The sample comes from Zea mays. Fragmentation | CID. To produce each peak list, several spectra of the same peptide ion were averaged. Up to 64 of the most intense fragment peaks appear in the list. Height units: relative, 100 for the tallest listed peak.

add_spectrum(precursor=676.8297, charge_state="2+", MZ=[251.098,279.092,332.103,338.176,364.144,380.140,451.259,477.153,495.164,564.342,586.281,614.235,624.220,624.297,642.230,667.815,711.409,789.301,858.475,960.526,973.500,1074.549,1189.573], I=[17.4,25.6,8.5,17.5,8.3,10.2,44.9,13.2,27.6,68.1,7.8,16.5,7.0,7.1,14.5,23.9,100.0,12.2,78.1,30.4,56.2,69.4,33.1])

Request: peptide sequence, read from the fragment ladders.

Given a precursor m/z of 676.8297 and a charge of 2+, the neutral mass equals 1351.645 Da.

The y ladder begins at 19.018 (water plus a proton) and is read from the C-terminus:
y2 338.176: +319.158 = a mass that would fit R + Y
y3 451.259: +113.083 = L/I
y4 564.342: +113.083 = L/I
y5 711.409: +147.067 = F
y6 858.475: +147.066 = F
y7 973.500: +115.025 = D
y8 1074.549: +101.049 = T
y9 1189.573: +115.024 = D
Final y -> MH+: 163.08 = Y

Series: b; read from: N-terminus; start: a proton (1.007):
b2 279.092: +278.085 = a mass that would fit D + Y, or M + M(+15.99)
b3 380.140: +101.048 = T
b4 495.164: +115.024 = D
b5 642.230: +147.066 = F
b6 789.301: +147.071 = F

Result: YDTDFFLL[gap 319.158], incomplete where a mass is shown. Each L may be isoleucine.

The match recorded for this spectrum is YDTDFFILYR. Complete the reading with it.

319.158 Da is YR, whose residues add up to 319.164.
The peptide's calculated mass is 1351.645 Da.

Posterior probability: 99%
Fragment annotation:
251.098  a2+
279.092  b2+
332.103  DTD internal
338.176  y2+
364.144  TDF internal
380.140  b3+
451.259  y3+
477.153  b4-H2O+
495.164  b4+
564.342  y4+
586.281  y9-H2O++
614.235  a5+
624.220  b5-H2O+
642.230  b5+
667.815  precursor-H2O++
711.409  y5+
789.301  b6+
858.475  y6+
973.500  y7+
1074.549  y8+
1189.573  y9+